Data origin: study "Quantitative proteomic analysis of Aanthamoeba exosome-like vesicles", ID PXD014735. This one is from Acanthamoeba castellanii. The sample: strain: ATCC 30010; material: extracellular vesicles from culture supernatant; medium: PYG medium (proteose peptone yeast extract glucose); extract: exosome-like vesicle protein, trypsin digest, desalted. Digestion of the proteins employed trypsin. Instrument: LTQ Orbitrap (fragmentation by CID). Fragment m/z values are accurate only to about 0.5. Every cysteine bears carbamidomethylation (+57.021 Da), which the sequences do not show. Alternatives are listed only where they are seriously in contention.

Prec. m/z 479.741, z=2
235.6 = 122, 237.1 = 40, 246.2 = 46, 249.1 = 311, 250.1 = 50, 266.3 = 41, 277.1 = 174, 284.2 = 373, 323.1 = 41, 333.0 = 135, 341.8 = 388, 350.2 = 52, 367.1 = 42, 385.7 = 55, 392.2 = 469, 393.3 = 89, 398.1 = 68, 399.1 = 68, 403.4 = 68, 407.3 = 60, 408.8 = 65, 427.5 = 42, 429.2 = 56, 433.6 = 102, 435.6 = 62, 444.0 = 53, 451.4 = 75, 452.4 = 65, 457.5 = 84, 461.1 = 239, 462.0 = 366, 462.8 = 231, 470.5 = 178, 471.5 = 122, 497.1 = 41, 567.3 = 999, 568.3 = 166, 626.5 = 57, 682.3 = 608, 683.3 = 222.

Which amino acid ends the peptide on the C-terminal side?
R, that is, arginine.

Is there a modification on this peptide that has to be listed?
No, there is none to report.

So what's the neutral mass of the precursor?
957.467 Da; that is (m/z − 1.00728) times 2.

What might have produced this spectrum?
#1 YLDPHSAR (confidence 99%)

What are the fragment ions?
[(567.3, "y5+"), (682.3, "y6+"), (392.2, "b3+"), (341.8, "y6++"), (284.2, "y5++"), (249.1, "a2+"), (683.3, "y6+ iso1"), (277.1, "b2+"), (568.3, "y5+ iso1"), (333.0, "y3+"), (235.6, "y4++"), (393.3, "b3+ iso1"), (246.2, "y2+")]

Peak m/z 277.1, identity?
The signal at m/z 277.1 corresponds to b2+, namely the first 2 residues (YL), charge 1+.

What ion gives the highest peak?
m/z 567.3 is labelled y5+, which refers to the last 5 residues (PHSAR), charge 1+.

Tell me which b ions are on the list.
b2 and b3.